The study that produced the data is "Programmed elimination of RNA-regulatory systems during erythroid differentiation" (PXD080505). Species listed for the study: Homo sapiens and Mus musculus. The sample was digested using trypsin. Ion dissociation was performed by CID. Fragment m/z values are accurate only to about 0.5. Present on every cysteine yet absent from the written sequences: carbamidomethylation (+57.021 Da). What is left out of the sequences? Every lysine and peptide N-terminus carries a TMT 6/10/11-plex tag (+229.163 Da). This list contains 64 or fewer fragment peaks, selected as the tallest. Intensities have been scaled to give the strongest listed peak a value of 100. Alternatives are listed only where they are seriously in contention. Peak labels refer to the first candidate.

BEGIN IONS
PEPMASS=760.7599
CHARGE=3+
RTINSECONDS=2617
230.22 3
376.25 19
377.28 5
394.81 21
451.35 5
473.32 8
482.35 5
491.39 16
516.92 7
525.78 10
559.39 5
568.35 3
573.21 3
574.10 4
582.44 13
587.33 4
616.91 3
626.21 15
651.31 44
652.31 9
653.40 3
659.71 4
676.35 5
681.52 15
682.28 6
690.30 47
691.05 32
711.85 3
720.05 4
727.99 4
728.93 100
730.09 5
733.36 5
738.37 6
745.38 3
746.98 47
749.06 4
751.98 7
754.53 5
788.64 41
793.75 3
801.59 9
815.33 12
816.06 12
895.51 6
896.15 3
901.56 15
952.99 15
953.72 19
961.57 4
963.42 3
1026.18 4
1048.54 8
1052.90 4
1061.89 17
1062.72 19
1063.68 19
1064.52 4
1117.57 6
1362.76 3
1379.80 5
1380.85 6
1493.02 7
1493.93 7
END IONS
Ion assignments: 376.25 is y1 +K | 491.39 is y2 +D | 651.31 is y3 +C | 788.64 is y4 +H | 394.81 is y4++ | 901.56 is y5 +L | 451.35 is y5++ | 1117.57 is y7 +SE | 659.71 is y9++ +SL | 587.33 is b1 +K | 745.38 is b3 +GT | 482.35 is b5++ +FA | 525.78 is b6++ +S | 582.44 is b7++ +L | 626.21 is b8++ +S | 1379.80 is b9 +E | 690.30 is b9++ | 1493.02 is b10 +L | 746.98 is b10++ | 815.33 is b11++ +H | 895.51 is b12++ +C | 952.99 is b13++ +D | 473.32 is y2-H2O | 681.52 is b9-H2O++ | 377.28 is y1 isotope | 652.31 is y3 isotope | 1493.93 is b10 isotope
Candidate sequences: {"KGTFASLSELHCDK": 0.99}
Calculated mass: 2279.2552 Da
Matched intensity: 53%
Backbone bonds with an ion: 11 of 13
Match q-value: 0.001
Precursor neutral mass: 2279.258 Da
Specificity: one end was not made by the enzyme
Residues whose order the peaks leave open: G2-T3, F4-A5